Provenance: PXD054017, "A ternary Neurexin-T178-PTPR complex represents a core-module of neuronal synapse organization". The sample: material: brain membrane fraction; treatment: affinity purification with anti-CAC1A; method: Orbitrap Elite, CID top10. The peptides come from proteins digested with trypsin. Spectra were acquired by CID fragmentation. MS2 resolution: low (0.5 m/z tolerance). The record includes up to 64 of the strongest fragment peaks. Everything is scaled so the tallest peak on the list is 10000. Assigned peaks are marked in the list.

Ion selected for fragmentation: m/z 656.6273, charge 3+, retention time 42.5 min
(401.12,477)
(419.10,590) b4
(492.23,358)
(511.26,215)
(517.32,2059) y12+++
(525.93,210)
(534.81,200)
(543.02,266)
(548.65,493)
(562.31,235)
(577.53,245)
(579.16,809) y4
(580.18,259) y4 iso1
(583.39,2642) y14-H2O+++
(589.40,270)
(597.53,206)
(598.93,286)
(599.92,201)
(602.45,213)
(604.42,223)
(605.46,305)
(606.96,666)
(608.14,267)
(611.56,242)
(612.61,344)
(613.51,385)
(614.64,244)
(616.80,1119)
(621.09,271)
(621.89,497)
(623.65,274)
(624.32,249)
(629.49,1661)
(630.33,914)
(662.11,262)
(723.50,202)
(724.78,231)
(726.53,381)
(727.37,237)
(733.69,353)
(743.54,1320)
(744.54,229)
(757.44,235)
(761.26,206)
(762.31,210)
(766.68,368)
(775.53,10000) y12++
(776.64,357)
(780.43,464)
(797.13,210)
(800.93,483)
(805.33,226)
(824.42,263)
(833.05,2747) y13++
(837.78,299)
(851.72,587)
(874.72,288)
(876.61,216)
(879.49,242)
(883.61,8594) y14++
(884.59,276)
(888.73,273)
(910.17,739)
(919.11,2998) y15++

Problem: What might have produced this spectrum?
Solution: MATDPENIIKEM[Oxidation]PM[Oxidation]C[Carbamidomethyl]R (confidence 0.99)

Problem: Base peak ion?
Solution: Assignment for m/z 775.53: y12++, i.e. the last 12 residues (PENIIKEMPMCR), charge 2+.

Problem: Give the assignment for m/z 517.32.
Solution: What appears at m/z 517.32 is y12+++, namely the last 12 residues (PENIIKEMPMCR), charge 3+.

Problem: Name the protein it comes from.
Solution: Synaptophysin (Syp, Q62277, Mus musculus), residues 170 to 185 (shared; other genes: 1).

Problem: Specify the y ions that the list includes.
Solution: y4, y12, y13, y14 and y15.